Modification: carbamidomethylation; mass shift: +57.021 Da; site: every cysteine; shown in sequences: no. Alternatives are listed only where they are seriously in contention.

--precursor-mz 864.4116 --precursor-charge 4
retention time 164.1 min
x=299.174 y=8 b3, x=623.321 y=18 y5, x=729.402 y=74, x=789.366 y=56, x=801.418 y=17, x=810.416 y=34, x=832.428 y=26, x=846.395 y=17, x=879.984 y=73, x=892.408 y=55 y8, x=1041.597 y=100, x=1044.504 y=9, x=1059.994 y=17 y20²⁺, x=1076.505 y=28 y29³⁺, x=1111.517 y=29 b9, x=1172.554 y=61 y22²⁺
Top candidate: NLADFMKQYPQTTTVVEGHTDSVGPDAYNQK 0.60
Observed mass: 3453.617 Da

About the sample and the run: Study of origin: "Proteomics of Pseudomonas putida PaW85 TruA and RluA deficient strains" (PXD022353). The sample was sourced from Pseudomonas putida KT2440. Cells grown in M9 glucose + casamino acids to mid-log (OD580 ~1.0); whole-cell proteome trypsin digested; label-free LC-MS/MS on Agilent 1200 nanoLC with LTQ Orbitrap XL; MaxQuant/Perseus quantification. Recorded for this sample: strain: PaW85 (KT2440 isogenic); material: whole cells; genotype: rluA deletion; medium: M9 glucose + casamino acids; time: mid-log phase. Protein cleavage by trypsin. Instrument for these spectra: LTQ Orbitrap XL.